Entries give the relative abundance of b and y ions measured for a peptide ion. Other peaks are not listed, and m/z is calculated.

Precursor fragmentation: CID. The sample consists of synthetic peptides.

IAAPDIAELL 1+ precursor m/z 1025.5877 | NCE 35
468.245	4	b5+
581.329	11	b6+
652.366	9	b7+
770.429	40	y7+
781.409	57	b8+
841.467	29	y8+
894.493	100	b9+
912.504	2	y9+

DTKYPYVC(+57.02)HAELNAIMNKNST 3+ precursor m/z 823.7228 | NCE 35
345.177	4	b3+
449.235	3	y4+
508.240	23	b4+
563.278	7	y5+
582.761	4	b9++
617.808	3	y11++
682.801	4	b11++
694.319	17	y6+
721.856	3	y13++
739.343	14	b12++
768.356	5	b6+
796.364	9	b13++
801.872	5	y14++
807.403	11	y7+
831.883	12	b14++
851.406	1	y15++
867.425	3	b7+
878.440	10	y8+
888.425	30	b15++
932.938	5	y16++
953.945	18	b16++
981.464	100	y17++
992.483	9	y9+
1010.966	11	b17++
1027.455	3	b8+
1062.996	52	y18++
1075.014	14	b18++
1105.567	5	y10+
1127.043	5	y19++
1132.035	5	b19++
1164.514	1	b9+
1175.551	4	b20++
1234.610	5	y11+
1235.551	3	b10+
1305.647	3	y12+

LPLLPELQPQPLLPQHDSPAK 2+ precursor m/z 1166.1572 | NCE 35
402.235	5	y4+
437.312	6	b4+
517.262	2	y5+
553.304	2	y10++
654.321	3	y6+
663.408	8	b6+
714.386	7	y13++
776.492	7	b7+
778.415	2	y14++
834.957	1	y15++
879.432	58	y8+
899.478	2	y16++
904.550	29	b8+
948.005	49	y17++
965.543	3	b17++
992.516	10	y9+
1001.603	2	b9+
1004.547	27	y18++
1009.060	2	b18++
1057.586	2	b19++
1061.089	9	y19++
1093.104	3	b20++
1105.600	2	y10+
1109.615	10	y20++
1129.662	16	b10+
1202.653	26	y11+
1226.714	2	b11+
1330.711	2	y12+
1339.798	5	b12+
1427.764	100	y13+
1452.882	25	b13+
1555.823	5	y14+
1668.907	7	y15+
1677.994	1	b15+
1797.949	2	y16+
1815.053	1	b16+
1895.002	22	y17+
1930.080	6	b17+

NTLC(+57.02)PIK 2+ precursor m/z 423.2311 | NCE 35
147.113	8	y1+
216.098	38	b2+
329.182	10	b3+
357.250	19	y3+
489.213	8	b4+
517.280	42	y4+
630.364	100	y5+
699.349	15	b6+
731.412	4	y6+

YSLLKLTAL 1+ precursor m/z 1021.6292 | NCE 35
364.187	4	b3+
477.271	11	b4+
545.366	8	y5+
605.366	7	b5+
658.450	4	y6+
718.450	51	b6+
771.534	3	y7+
819.497	45	b7+
890.535	100	b8+